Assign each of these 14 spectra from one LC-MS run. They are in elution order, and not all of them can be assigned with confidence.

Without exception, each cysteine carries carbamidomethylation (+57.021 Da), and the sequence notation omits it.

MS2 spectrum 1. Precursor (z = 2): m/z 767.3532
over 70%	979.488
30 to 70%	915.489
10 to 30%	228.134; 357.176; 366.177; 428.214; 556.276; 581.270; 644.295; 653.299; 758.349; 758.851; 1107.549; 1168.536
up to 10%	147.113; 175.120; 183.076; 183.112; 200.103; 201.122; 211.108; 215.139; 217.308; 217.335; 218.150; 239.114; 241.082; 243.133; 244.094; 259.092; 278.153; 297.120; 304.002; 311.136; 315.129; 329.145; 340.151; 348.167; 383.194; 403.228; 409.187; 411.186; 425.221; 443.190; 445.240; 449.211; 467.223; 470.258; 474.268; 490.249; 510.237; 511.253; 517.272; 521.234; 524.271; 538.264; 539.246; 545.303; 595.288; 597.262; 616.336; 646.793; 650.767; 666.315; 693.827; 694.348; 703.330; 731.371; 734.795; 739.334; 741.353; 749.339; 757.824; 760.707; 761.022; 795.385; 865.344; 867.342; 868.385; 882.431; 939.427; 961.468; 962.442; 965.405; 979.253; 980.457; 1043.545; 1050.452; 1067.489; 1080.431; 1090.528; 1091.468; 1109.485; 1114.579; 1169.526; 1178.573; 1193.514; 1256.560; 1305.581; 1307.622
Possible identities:
* EVHTQAENAEFMK: 99%
Matched intensity: 32% | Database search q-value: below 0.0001 | Protein match: Heme oxygenase 1 (HMOX1, Q5E9F2) | Protein positions: 24-36
Peaks accounted for: precursor-NH3^2 (758.851), y11^2 (653.299), precursor-H2O^2 (758.349), y11-H2O^2 (644.295), y10 (1168.536), b3 (366.177), internal AEN (315.129), y1 (147.113), y8 (939.427), y9 (1067.489), internal QAE-H2O (311.136), y3 (425.221), b3-H2O (348.167), y2 (278.153), internal QAEN (443.190), internal QAE (329.145), b4-H2O (449.211), b4 (467.223), b10 (1109.485), y7 (868.385), y9-NH3 (1050.452), b9 (980.457), b2-H2O (211.108), b11 (1256.560), b5 (595.288), b9-H2O (962.442), a2 (201.122), b6 (666.315), y6 (739.334), y12-H2O^2 (693.827), internal AEN-H2O (297.120), b10-H2O (1091.468), y11 (1305.581)

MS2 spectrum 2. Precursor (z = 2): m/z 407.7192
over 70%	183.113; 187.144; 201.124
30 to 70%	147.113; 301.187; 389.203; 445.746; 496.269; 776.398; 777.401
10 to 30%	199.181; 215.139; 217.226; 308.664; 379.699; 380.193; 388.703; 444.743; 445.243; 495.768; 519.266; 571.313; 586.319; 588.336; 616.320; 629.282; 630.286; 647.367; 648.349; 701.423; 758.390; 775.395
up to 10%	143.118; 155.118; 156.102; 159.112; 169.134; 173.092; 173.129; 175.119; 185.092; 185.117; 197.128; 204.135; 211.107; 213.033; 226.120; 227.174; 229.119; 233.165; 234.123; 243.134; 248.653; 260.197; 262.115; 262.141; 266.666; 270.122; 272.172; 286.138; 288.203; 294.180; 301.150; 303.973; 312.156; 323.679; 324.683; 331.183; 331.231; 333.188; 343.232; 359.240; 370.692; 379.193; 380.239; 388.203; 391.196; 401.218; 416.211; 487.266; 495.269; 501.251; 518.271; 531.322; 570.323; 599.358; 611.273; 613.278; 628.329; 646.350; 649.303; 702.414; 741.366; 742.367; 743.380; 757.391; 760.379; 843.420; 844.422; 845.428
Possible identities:
* DLGLDPGK: 99%
Matched intensity: 18% | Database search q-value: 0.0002 | Protein match: DNA mismatch repair protein Msh2 (MSH2, Q3MHE4) | Protein positions: 502-509
Peaks accounted for: a2 (201.124), y1 (147.113), y3 (301.187), y6 (586.319), b2-H2O (211.107), b2 (229.119), y2 (204.135), b3 (286.138), y4 (416.211)

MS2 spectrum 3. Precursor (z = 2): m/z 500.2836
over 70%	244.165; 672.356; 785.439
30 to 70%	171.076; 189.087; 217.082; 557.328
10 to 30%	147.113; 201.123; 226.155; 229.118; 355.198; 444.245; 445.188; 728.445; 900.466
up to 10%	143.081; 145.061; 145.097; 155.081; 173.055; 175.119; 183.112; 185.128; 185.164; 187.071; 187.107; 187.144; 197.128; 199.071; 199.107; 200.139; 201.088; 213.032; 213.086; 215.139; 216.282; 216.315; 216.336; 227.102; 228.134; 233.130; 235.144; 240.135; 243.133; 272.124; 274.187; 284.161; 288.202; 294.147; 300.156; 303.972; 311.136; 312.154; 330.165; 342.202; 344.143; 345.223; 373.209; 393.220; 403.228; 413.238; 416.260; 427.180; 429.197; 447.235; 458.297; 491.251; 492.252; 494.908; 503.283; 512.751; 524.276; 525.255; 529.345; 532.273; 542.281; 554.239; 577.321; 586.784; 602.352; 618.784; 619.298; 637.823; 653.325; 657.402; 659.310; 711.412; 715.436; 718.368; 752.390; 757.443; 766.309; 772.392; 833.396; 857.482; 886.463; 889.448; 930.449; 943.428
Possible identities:
* AAEAQLAGLR: 90%
Matched intensity: 8% | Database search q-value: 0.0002 | Protein match: Ciliary rootlet coiled-coil, rootletin (CROCC, E1BBS9) | Protein positions: 1404-1413
Peaks accounted for: y7 (728.445), y4 (416.260), y1 (175.119), y5 (529.345), y6 (657.402), b2 (143.081), y8 (857.482), y3 (345.223), b3 (272.124), y2 (288.202), y7-NH3 (711.412)
Looks chimeric with: TDIDIAEPK, charge 2, m/z 501.26; its peaks: y1 (147.113), b2 (217.082), y2 (244.165), b3 (330.165), y3 (373.209), y4 (444.245), b4 (445.188), y5 (557.328), y6 (672.356), y7 (785.439), y8 (900.466)

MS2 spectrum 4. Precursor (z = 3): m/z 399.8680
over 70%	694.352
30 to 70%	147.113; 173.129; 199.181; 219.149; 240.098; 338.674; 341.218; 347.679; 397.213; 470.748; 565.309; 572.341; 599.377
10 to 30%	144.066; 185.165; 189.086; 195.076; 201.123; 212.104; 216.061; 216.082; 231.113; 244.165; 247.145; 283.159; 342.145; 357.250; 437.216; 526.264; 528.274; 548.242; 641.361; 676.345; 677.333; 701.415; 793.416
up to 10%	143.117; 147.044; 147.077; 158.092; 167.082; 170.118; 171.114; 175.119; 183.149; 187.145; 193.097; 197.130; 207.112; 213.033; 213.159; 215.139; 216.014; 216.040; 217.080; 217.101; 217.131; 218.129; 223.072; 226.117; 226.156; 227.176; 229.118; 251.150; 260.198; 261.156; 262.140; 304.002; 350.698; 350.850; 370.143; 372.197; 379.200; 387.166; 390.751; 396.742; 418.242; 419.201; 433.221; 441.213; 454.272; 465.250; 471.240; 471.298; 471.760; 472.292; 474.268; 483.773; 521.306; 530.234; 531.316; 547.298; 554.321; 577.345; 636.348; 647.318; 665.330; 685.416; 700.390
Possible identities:
* EQFVEFRDK: 99%
Matched intensity: 37% | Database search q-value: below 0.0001 | Protein match: Calumenin (CALU, Q3T0K1) | Protein positions: 235-243
Peaks accounted for: y5 (694.352), y5-H2O^2 (338.674), y4 (565.309), y6^2 (397.213), b2-H2O (240.098), y5^2 (347.679), y1 (147.113), y7^2 (470.748), y8-NH3^2 (526.264), y4^2 (283.159), y6 (793.416), y5-H2O (676.345), internal EFRD (548.242), b3-H2O (387.166), y3 (418.242), internal FRD (419.201), y2 (262.140), internal EFR (433.221), y4-H2O (547.298)

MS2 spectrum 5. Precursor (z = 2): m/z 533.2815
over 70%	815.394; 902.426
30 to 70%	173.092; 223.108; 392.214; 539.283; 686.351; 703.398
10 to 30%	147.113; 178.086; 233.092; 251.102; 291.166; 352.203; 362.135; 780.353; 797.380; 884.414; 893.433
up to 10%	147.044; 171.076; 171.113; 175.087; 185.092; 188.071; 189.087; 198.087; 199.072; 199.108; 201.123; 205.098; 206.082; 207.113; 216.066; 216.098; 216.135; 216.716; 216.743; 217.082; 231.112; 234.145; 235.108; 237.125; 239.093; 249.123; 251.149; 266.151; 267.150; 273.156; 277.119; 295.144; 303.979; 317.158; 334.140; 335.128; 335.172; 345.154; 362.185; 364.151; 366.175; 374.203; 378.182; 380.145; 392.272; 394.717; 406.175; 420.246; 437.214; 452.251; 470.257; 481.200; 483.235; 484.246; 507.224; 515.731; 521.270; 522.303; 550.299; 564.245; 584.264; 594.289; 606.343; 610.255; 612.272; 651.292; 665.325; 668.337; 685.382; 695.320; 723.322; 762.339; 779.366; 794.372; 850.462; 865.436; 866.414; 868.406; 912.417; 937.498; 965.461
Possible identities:
* GASFPSVSVSK: 90%
Matched intensity: 11% | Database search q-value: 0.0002 | Protein match: LSM family member 14B (LSM14B, E1BEY9) | Protein positions: 182-192
Peaks accounted for: y7 (703.398), y7^2 (352.203), y1 (147.113), y2 (234.145), b3 (216.098), y9 (937.498), y6 (606.343), b3-H2O (198.087), y2-H2O (216.135), y8 (850.462), b4-H2O (345.154), y7-H2O (685.382), y4 (420.246)
Looks chimeric with: YSEFFTGSK, charge 2, m/z 533.25; its peaks: b2 (251.102), y3 (291.166), b3 (380.145), y4 (392.214), y5 (539.283), y6 (686.351), y7 (815.394), y8 (902.426)

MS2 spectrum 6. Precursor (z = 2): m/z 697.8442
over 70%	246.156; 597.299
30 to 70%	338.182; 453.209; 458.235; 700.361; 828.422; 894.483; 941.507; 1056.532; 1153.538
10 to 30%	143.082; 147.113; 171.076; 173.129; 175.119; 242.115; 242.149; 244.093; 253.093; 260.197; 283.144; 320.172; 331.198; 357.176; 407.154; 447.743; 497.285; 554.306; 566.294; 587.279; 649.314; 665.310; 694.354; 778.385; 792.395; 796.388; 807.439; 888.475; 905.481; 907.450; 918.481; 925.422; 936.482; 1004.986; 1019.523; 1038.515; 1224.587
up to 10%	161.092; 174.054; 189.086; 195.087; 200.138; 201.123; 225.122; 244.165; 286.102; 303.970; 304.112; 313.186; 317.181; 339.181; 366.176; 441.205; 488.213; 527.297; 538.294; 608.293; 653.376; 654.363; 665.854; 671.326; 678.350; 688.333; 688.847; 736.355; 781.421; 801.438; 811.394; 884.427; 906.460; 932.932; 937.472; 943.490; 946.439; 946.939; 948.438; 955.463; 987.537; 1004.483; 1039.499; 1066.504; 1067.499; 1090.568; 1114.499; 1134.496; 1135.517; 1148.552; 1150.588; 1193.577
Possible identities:
* LQDLEFSSGSPSK: 90%
Matched intensity: 13% | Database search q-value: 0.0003 | Protein match: Glucocorticoid receptor (NR3C1, A0A3Q1M7I4) | Protein positions: 199-211
Peaks accounted for: y11 (1153.538), b3 (357.176), y1 (147.113), b2 (242.149), y9 (925.422), y8-H2O (778.385), y8 (796.388), y7 (649.314), y10 (1038.515), y3 (331.198), y3-H2O (313.186), b2-NH3 (225.122), precursor-H2O^2 (688.847), y11-H2O (1135.517)

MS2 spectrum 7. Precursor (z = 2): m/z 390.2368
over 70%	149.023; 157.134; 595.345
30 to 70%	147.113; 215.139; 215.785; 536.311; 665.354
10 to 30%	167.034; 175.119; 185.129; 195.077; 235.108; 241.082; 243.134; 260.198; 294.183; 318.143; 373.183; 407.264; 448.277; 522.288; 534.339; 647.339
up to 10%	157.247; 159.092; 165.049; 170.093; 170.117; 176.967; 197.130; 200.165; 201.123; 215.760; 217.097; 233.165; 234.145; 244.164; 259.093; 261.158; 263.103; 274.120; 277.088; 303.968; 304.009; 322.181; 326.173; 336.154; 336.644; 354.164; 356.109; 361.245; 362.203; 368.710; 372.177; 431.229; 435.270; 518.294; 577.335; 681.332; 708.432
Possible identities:
* ALFSTLK: 99%
Matched intensity: 35% | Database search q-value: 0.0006
Peaks accounted for: y5 (595.345), a2 (157.134), y1 (147.113), y2 (260.198), y4 (448.277), internal FST-H2O (318.143), b2 (185.129), y3 (361.245), y5-H2O (577.335), y6 (708.432), internal FST (336.154)

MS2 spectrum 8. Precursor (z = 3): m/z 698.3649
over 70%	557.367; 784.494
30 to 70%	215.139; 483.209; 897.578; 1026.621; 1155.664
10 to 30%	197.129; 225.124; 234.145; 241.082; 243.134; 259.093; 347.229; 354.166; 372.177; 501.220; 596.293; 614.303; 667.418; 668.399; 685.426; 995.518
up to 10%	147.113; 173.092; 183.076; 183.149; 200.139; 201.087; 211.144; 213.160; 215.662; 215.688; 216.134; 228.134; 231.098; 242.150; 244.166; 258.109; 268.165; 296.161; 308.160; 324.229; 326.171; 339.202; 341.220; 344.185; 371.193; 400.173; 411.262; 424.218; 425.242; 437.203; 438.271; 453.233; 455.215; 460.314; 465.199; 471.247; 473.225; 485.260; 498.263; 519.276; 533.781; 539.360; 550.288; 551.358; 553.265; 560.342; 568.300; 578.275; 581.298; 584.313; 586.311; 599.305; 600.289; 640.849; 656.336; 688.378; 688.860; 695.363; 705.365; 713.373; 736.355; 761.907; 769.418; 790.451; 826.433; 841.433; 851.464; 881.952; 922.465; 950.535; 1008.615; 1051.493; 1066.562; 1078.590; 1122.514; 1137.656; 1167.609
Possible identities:
* EALQELELTAPELHAEATK: 90%
Matched intensity: 7% | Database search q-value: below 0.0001 | Protein match: Large ribosomal subunit protein mL40 (MRPL40, A0AAA9SEM5) | Protein positions: 424-442
Peaks accounted for: y9 (995.518), y9^2 (498.263), y1 (147.113), b2 (201.087), y10 (1066.562), y11 (1167.609), y11^2 (584.313), y12^2 (640.849), a2 (173.092), y10^2 (533.781), y6 (656.336), b5-H2O (553.265), y15^2 (826.433), b3-H2O (296.161), y13^2 (705.365), y16-NH3^2 (881.952), b2-H2O (183.076), y14^2 (761.907), b4-H2O (424.218), y5 (519.276), y7 (769.418)

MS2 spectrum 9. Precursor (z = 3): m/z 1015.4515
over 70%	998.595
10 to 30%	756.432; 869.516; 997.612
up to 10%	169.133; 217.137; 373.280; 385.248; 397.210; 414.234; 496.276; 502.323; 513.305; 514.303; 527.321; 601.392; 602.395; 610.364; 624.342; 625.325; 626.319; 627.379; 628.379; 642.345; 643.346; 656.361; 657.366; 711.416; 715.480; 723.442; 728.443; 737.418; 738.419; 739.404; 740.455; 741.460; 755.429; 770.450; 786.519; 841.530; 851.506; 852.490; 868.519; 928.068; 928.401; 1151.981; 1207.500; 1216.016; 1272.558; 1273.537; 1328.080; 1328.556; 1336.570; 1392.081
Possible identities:
* LMQQLQDLEECREELDTDEYEETK: 60%
* other: 40%
Peaks accounted for: y20^2 (1272.558), y18^2 (1151.981), a2 (217.137), y19^2 (1216.016), y19-NH3^2 (1207.500), y21-NH3^2 (1328.080), y21^2 (1336.570), y22-NH3^2 (1392.081)

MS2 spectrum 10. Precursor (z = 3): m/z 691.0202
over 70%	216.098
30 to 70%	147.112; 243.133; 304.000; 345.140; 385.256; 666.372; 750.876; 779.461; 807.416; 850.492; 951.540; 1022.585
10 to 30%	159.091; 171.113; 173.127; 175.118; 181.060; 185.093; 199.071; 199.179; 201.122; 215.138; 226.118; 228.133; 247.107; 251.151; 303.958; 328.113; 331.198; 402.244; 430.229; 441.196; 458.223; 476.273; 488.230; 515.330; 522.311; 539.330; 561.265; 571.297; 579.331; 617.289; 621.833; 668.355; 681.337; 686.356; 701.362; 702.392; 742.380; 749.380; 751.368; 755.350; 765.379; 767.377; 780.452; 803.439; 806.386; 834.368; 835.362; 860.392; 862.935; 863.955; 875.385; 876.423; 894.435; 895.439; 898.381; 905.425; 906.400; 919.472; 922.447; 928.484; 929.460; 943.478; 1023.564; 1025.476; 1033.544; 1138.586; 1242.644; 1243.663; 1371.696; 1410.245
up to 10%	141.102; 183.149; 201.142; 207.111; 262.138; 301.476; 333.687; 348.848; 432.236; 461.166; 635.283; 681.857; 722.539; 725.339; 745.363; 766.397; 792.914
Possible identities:
* SQELLEEGYATALSGHPLR: 99%
Matched intensity: 48% | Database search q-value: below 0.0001 | Protein match: Stabilin 1 (STAB1, A0AAA9S6P2) | Protein positions: 1692-1710
Peaks accounted for: b2 (216.098), b3 (345.140), y15^2 (807.416), y6 (666.372), y9 (951.540), y7 (779.461), y10 (1022.585), y3 (385.256), internal EL (243.133), y8 (850.492), y14^2 (750.876), b4 (458.223), y1 (175.118), internal EL-CO (215.138), y12^2 (621.833), y12 (1242.644), y13^2 (686.356), b2-NH3 (199.071), y5 (579.331), internal LS-CO (173.127), y13 (1371.696), y9^2 (476.273), y16^2 (863.955), y17-H2O^2 (919.472), b4-NH3 (441.196), y17^2 (928.484), b3-NH3 (328.113), y4 (522.311), internal LS (201.122), a4 (430.229), y6^2 (333.687)

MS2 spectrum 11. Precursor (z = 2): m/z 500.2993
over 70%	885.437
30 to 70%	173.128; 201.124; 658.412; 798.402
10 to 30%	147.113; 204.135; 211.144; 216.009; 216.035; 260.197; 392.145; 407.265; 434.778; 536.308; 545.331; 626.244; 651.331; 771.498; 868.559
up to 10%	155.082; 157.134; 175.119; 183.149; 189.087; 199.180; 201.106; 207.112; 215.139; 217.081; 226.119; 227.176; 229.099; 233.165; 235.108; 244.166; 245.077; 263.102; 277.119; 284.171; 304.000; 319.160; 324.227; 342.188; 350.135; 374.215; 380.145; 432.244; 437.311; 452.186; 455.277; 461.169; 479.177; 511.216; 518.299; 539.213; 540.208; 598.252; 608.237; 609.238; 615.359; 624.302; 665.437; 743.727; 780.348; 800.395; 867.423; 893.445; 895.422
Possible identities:
* MPLLLIDGK: 99%
Matched intensity: 24% | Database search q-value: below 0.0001
Peaks accounted for: y6 (658.412), y8 (868.559), y8^2 (434.778), y2 (204.135), y7 (771.498), y1 (147.113), y5 (545.331), b3 (342.188), internal PLL (324.227), y3 (319.160), internal PLLL (437.311), y4 (432.244), a2 (201.106), b2 (229.099)
Looks chimeric with: ISFDEFIK, charge 2, m/z 499.76; its peaks: b2 (201.124), y2 (260.197), y3 (407.265), y4 (536.308), y5 (651.331), y6 (798.402), y7 (885.437)

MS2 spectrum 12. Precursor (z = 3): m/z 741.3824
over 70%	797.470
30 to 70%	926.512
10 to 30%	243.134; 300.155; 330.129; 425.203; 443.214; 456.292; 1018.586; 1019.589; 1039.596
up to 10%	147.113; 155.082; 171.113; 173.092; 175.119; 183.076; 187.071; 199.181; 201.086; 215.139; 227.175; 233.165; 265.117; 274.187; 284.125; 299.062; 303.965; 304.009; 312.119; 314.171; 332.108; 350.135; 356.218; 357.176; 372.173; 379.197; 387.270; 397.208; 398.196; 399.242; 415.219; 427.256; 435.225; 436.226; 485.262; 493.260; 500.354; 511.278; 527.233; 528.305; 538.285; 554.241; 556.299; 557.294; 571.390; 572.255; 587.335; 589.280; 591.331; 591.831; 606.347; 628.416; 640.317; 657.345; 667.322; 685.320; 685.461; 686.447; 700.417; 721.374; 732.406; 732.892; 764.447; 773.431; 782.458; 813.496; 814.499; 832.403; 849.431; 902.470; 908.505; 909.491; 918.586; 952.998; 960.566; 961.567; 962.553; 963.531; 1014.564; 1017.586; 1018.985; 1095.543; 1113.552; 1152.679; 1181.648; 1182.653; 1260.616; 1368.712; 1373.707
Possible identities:
* EANIRVVSEDFLQDISASTK: 90%
Matched intensity: 11% | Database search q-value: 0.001 | Protein match: Poly [ADP-ribose] polymerase 1 (PARP1, P18493) | Protein positions: 450-469
Peaks accounted for: y8 (849.431), b10 (1113.552), y7 (721.374), b2 (201.086), y5 (493.260), b2-H2O (183.076), b11 (1260.616), y8-NH3 (832.403), b7 (782.458), y6 (606.347), b7-H2O (764.447), b10-H2O (1095.543), y1 (147.113), a2 (173.092), b12 (1373.707)
Looks chimeric with: LGEYGFQNALIVR, charge 2, m/z 740.40; its peaks: b2 (171.113), y1 (175.119), y2 (274.187), b3 (300.155), y3 (387.270), y4 (500.354), y5 (571.390), y7 (813.496), y8 (960.566), y9 (1017.586)

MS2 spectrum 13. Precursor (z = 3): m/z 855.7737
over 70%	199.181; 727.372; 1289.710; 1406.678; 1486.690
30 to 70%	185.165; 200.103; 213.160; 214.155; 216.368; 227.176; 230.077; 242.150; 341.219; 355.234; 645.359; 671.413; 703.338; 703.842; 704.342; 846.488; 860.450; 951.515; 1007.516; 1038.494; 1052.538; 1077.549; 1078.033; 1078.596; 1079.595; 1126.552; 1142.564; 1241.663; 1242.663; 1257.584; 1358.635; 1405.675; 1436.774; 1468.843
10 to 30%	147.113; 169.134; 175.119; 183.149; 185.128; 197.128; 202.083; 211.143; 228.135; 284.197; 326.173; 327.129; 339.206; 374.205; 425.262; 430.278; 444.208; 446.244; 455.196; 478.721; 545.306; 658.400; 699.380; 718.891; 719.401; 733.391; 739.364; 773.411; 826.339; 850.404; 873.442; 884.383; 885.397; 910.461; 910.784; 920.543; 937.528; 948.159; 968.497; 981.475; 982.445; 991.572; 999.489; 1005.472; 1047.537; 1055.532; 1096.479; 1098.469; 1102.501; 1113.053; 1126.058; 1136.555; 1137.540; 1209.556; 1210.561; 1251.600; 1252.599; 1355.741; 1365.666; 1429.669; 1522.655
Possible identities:
* VLQAGVMDEWFPLQGGQGQVHLR: 90%
Matched intensity: 14% | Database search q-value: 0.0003 | Protein match: Extended synaptotagmin-1 (ESYT1, A0AAF6DMB5) | Protein positions: 427-449
Peaks accounted for: y12 (1289.710), y9 (951.515), a2 (185.165), y12^2 (645.359), b3 (341.219), b2 (213.160), y13 (1436.774), y13^2 (718.891), y1 (175.119), y20^2 (1113.053), y17^2 (999.489), y3 (425.262), b7 (699.380)

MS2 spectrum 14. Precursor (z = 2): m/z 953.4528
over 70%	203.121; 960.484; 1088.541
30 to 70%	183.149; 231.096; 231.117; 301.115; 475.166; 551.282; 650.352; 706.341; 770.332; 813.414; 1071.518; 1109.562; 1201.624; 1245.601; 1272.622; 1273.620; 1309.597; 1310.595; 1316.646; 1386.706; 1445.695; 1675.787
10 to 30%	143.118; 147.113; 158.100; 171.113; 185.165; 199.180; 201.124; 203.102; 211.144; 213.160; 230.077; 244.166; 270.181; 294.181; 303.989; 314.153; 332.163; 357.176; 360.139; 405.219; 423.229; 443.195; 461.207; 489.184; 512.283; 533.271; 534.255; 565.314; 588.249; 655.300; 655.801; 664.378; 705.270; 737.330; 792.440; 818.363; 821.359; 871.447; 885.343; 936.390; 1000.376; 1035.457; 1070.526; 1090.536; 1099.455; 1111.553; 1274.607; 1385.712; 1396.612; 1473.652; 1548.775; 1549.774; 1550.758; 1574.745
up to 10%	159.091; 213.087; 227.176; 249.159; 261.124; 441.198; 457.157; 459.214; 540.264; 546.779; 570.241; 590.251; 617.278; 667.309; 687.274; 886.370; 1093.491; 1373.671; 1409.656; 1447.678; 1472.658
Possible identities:
* MVTEEDIQFYVQEFK: 99%
Matched intensity: 47% | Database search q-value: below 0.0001 | Protein match: Epoxide hydrolase 2 (EPHX2, F6QS88) | Protein positions: 467-481
Peaks accounted for: a2 (203.121), y7 (960.484), y8 (1088.541), y6 (813.414), y4 (551.282), y5 (650.352), b2 (231.117), y10 (1316.646), internal TEED (475.166), y11 (1445.695), y13 (1675.787), y9 (1201.624), internal TE (231.096), y8-NH3 (1071.518), y2 (294.181), y1 (147.113), b6 (705.270), b3 (332.163), internal TEE (360.139), y12 (1574.745), y4-NH3 (534.255), b4-H2O (443.195), y3 (423.229), internal TE-CO (203.102), y4-H2O (533.271), internal VT (201.124), b3-H2O (314.153), b7 (818.363), y8-H2O (1070.526), internal DIQ (357.176), b4 (461.207), b5 (590.251), internal TE-H2O (213.087), b9 (1093.491)
Looks chimeric with: HGGLSLVQTTDYIYPIVDDPYM[Oxidation]MGR, charge 3, m/z 953.13; its peaks: b6 (565.314), b7 (664.378), y6 (770.332), b8 (792.440), y9 (1099.455), b11 (1109.562), b12 (1272.622), y11 (1309.597), b13 (1385.712), y12 (1472.658), b14 (1548.775)

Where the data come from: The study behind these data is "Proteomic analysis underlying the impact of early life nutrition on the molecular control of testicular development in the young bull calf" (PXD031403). Source organism: Bos taurus. Holstein bull calves were fed a high or moderate plane of nutrition for the first 12 weeks of life. Testes parenchyma proteomes were compared to see how early life nutrition affects testicular development. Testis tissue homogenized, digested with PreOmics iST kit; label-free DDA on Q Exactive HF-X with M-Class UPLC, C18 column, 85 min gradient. Recorded for this sample: material: testes parenchyma. Digestion of the proteins employed trypsin. Fragmentation | HCD.